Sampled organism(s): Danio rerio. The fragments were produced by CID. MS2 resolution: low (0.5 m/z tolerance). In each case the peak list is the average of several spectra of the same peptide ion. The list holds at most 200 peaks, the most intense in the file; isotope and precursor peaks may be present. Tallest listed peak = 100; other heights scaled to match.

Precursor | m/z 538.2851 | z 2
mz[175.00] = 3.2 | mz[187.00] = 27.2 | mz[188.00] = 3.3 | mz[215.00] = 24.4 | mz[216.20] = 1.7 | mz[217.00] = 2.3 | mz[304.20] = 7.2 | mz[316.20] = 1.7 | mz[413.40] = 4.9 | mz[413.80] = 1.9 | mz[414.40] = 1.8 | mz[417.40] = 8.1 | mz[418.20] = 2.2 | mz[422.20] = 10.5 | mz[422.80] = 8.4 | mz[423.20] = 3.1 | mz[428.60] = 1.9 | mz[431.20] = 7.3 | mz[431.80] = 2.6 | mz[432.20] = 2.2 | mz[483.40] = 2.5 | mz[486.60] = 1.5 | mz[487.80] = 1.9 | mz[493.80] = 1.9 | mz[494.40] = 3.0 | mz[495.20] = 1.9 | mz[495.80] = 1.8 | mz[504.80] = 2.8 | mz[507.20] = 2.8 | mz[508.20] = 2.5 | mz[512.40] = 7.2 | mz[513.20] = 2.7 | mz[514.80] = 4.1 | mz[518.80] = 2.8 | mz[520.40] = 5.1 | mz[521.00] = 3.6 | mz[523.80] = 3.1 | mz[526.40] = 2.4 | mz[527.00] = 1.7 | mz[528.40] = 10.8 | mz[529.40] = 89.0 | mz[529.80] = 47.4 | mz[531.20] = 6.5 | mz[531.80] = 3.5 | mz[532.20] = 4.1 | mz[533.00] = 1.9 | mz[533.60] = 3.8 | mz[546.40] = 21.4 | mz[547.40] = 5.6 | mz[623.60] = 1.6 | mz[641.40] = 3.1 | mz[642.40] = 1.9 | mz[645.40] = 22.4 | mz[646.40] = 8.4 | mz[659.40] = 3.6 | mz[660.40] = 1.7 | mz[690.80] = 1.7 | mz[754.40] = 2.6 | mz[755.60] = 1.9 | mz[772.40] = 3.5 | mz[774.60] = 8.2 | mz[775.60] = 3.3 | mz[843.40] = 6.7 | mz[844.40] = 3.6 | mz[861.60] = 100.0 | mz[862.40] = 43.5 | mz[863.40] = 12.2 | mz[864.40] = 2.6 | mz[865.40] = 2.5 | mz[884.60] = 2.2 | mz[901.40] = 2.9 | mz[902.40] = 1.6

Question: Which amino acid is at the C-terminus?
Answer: Arginine, symbol R.

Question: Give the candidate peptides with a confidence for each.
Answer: TLSEVEIER
P(correct): 99%

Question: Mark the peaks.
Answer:
187.00 a2
215.00 b2
304.20 y2
417.40 y3
418.20 y3 13C
422.20 y7-H2O++
512.40 b5-H2O
528.40 y4-H2O
529.40 precursor-H2O++
546.40 y4
547.40 y4 13C
641.40 b6-H2O
645.40 y5
646.40 y5 13C
659.40 b6
660.40 b6 13C
754.40 b7-H2O
772.40 b7
774.60 y6
775.60 y6 13C
843.40 y7-H2O
861.60 y7
862.40 y7 13C
901.40 b8
902.40 b8 13C